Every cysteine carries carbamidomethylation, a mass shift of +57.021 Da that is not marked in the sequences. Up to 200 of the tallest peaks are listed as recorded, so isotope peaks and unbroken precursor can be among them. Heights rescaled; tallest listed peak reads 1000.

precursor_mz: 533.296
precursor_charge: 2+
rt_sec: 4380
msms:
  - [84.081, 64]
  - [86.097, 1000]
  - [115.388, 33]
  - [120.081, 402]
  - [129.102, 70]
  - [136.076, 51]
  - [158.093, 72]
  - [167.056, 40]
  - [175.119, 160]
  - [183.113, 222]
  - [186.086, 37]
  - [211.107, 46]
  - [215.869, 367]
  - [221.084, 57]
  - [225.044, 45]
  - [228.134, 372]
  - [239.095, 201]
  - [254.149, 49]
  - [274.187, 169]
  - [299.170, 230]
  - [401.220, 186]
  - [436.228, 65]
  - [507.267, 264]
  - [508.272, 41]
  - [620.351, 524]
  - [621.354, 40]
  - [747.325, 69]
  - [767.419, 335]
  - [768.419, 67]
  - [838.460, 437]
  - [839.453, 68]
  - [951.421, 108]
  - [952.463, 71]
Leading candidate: LNAFLANFR
Assignment confidence: firm, 99%
Mods: none; Cleavages seen: 6 of 8; Protein's organism: Streptococcus mutans; Residues whose order the peaks leave open: L1-N2, N7-F8
Marked peaks: 86.097: imm. L/I; 120.081: imm. F; 158.093: y1-NH3; 175.119: y1; 186.086: internal-NA; 211.107: b2-NH3; 228.134: b2; 299.170: b3; 436.228: y3; 507.267: y4; 508.272: y4+i; 620.351: y5; 621.354: y5+i; 767.419: y6; 768.419: y6+i; 838.460: y7

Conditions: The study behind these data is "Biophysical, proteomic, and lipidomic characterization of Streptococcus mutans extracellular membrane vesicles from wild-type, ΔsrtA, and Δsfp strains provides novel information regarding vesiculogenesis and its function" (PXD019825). Source organism: Streptococcus mutans serotype C. Bligh and Dyer protein extraction, trypsin/Lys-C digestion, nanoLC on C18 with a 260 min gradient, Q Exactive HF Orbitrap, label-free, data-dependent acquisition. Conditions of this sample: material: cytoplasmic membrane; medium: Terleckyj defined medium; genotype: sfp deletion. Digestion protease: trypsin. Recorded on Q Exactive HF.